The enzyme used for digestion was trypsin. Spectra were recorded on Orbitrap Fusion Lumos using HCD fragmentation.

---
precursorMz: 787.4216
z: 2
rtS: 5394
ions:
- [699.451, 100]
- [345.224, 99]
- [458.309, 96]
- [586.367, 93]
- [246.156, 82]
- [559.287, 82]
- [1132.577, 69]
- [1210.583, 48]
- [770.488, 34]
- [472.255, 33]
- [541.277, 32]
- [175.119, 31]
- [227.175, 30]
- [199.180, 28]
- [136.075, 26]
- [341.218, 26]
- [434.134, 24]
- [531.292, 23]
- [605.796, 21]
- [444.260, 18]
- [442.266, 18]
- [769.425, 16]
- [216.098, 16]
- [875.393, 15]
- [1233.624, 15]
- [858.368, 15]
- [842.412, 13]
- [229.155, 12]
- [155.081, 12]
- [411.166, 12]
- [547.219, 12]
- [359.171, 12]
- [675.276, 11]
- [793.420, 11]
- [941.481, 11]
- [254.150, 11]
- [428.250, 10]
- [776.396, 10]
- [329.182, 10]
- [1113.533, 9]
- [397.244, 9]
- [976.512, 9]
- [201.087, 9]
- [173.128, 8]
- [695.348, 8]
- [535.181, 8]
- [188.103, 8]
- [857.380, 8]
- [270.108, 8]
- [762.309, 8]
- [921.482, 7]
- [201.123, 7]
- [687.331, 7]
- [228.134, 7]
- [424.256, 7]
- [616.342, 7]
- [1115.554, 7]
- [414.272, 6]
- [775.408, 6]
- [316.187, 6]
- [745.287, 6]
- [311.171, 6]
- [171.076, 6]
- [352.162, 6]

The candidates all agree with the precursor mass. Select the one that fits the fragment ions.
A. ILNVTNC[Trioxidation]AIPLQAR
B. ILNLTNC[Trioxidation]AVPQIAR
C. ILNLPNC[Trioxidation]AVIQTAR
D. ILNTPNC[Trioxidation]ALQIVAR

Candidate D. Count of matched b and y ions: 5 for A, 5 for B, 5 for C and 14 for D.

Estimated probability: 0.90
Fragment matches: 175.119 [y1] | 246.156 [y2] | 345.224 [y3] | 458.309 [y4] | 586.367 [y5] | 699.451 [y6] | 770.488 [y7] | 921.482 [y8] | 1132.577 [y10] | 1233.624 [y11] | 227.175 [b2] | 341.218 [b3] | 442.266 [b4] | 875.393 [b8] | 1115.554 [y10-NH3] | 424.256 [b4-H2O] | 857.380 [b8-H2O] | 858.368 [b8-NH3] | 199.180 [a2] | 414.272 [a4] | 188.103 [internal-NT-CO] | 216.098 [internal-NT] | 228.134 [internal-LN] | 311.171 [internal-LNT-H2O] | 329.182 [internal-LNT] | 434.134 [internal-PNC[Trioxidation]A] | 547.219 [internal-PNC[Trioxidation]AL] | 675.276 [internal-PNC[Trioxidation]ALQ]